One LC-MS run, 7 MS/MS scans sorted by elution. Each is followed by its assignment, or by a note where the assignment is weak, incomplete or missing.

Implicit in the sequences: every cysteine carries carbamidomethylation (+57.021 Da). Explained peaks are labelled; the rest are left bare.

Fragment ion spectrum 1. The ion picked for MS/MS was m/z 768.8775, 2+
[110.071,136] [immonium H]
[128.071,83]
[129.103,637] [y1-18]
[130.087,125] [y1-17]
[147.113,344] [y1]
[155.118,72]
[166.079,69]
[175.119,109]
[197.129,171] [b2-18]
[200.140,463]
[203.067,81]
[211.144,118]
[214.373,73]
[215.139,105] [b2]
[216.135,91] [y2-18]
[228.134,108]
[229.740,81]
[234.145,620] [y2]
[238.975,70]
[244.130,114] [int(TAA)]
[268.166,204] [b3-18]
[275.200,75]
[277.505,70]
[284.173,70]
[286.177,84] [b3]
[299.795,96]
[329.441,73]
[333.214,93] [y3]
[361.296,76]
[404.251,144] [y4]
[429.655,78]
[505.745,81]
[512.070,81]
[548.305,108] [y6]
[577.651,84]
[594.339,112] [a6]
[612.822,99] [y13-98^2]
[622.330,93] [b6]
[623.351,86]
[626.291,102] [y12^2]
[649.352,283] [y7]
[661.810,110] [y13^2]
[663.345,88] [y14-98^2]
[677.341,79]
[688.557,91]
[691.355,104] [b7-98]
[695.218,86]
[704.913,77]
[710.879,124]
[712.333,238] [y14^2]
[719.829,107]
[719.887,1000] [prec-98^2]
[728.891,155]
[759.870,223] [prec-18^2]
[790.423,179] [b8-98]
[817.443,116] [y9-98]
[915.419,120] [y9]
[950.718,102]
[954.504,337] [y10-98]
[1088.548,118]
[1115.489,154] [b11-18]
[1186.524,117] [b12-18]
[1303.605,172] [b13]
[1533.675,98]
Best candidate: ITAAQHS[Phospho]VTGSAVSK
Chance of being right: 99%
Intensity explained: 67%

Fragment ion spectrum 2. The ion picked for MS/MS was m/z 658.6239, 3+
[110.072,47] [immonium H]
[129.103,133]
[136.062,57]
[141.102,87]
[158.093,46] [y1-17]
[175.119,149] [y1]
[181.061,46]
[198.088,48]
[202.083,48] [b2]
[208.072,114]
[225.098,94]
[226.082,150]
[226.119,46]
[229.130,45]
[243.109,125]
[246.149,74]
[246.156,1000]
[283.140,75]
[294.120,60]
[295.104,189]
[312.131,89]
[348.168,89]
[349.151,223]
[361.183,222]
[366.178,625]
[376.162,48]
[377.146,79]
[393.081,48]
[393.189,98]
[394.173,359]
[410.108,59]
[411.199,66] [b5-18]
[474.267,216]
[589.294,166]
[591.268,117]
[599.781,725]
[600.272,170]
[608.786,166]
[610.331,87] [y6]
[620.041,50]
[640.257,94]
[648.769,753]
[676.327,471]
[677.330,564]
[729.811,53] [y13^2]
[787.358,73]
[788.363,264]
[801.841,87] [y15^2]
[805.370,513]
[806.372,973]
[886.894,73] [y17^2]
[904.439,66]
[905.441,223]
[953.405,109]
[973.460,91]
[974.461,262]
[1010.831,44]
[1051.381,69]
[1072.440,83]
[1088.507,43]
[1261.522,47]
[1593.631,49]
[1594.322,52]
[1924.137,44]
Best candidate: NSGLGSPSHLCSS[Phospho]PPGPSR
Chance of being right: 65%
Not ruled out: NSGLGSPSHLCS[Phospho]SPPGPSR 20%

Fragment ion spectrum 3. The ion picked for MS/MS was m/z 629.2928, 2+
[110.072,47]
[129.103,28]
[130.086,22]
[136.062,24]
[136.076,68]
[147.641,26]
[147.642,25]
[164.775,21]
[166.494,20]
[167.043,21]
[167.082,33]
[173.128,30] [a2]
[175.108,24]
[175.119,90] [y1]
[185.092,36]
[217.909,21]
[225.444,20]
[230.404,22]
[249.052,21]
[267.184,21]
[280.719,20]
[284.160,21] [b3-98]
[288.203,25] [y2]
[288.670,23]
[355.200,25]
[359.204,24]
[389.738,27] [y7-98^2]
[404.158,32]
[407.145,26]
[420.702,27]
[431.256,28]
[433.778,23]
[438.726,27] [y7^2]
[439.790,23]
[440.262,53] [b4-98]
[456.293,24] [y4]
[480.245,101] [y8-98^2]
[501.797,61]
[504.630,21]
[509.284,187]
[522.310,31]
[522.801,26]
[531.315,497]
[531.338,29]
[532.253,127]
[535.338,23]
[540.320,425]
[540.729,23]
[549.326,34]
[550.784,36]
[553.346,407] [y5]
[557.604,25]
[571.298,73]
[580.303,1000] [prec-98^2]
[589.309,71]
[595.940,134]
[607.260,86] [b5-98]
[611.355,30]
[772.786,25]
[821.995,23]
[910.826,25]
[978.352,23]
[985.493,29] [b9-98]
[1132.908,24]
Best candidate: SLT[Phospho]RS[Phospho]PPAIR
Chance of being right: 80%
Not ruled out: S[Phospho]LTRS[Phospho]PPAIR 20%

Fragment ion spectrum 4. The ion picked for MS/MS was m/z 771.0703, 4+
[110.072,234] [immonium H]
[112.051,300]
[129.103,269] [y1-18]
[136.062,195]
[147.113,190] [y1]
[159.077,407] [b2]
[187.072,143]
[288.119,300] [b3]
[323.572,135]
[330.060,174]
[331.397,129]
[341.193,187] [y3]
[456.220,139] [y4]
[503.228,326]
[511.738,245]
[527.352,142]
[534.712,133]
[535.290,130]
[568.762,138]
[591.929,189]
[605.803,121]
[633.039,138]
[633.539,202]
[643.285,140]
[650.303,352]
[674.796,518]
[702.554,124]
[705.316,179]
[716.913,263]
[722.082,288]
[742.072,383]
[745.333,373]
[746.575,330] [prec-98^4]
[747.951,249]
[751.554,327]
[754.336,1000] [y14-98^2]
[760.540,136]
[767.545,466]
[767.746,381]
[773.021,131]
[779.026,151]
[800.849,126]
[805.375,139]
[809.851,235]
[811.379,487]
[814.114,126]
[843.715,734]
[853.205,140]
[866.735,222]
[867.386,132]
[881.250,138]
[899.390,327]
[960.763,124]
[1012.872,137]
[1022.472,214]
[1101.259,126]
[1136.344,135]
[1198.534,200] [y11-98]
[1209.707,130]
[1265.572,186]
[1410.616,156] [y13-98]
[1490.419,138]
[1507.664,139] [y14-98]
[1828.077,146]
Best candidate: TGEPS[Phospho]PPHDVLHEPPDTVS[Phospho]DDDKDHGK
Chance of being right: 60%
Not ruled out: TGEPS[Phospho]PPHDVLHEPPDT[Phospho]VSDDDKDHGK 30%

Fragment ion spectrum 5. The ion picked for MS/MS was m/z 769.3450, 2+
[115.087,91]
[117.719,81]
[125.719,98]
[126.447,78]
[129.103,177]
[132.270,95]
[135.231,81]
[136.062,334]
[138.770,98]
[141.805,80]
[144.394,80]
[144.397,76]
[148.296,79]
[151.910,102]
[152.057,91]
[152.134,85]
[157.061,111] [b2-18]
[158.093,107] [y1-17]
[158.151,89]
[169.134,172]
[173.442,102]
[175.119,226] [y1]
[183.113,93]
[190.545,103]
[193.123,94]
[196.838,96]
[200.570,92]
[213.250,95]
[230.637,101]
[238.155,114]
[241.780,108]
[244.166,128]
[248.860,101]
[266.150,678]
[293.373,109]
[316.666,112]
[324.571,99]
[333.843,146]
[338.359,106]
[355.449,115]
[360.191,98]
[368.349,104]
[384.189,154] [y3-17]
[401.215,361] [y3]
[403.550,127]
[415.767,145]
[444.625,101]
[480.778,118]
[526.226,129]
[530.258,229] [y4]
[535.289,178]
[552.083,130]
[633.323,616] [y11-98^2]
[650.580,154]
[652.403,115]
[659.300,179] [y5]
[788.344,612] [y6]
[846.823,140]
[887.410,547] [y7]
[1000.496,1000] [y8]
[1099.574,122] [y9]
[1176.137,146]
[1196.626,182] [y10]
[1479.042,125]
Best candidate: SSS[Phospho]PVLVEEEPER
Chance of being right: 90%
Not ruled out: SS[Phospho]SPVLVEEEPER 5%
Intensity explained: 41%

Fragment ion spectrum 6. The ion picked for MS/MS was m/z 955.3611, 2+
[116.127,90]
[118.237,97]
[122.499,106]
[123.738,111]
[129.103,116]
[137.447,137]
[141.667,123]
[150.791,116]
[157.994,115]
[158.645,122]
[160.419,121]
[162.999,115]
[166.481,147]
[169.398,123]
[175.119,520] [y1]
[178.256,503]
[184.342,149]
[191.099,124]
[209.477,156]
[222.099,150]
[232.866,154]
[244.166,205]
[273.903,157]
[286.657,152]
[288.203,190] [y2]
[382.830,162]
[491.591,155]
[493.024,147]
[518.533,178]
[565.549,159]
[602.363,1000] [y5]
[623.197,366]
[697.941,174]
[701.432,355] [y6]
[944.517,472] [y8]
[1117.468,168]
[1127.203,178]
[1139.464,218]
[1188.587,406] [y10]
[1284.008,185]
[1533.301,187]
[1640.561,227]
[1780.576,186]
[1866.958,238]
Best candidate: EES[Phospho]S[Phospho]EDENEVSNILR
Chance of being right: 90%
Intensity explained: 32%

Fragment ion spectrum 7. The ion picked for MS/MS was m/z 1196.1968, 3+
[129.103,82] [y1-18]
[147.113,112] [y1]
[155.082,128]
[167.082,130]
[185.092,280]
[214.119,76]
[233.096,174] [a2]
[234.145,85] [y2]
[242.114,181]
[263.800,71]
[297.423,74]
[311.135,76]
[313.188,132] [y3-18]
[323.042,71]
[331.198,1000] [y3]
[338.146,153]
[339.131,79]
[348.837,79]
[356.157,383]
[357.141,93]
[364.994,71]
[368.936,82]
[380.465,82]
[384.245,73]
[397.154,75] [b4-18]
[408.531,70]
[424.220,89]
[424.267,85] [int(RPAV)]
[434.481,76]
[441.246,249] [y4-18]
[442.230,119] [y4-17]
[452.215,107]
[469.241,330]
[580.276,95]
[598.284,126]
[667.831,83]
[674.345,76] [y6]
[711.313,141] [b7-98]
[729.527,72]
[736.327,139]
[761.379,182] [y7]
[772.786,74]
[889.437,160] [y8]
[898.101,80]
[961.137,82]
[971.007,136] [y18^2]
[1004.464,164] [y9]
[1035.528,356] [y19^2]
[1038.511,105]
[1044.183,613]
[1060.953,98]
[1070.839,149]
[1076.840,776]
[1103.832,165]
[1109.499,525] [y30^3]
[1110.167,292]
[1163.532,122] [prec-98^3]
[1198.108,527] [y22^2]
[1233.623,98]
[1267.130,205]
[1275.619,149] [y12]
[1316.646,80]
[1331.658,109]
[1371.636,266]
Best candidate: EMPGS[Phospho]NIESS[Phospho]PEVEERPAVLSALDQSQSQPSK
Chance of being right: 50%
Not ruled out: EMPGSNIES[Phospho]S[Phospho]PEVEERPAVLSALDQSQSQPSK 20%; EMPGS[Phospho]NIES[Phospho]SPEVEERPAVLSALDQSQSQPSK 15%

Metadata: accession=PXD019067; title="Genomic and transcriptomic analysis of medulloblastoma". Sample organism: Mus musculus. Experimental condition: material: cerebellar neural progenitor cells (primary culture); extract: phosphopeptides. enzyme=trypsin. Data were collected on LTQ Orbitrap Elite.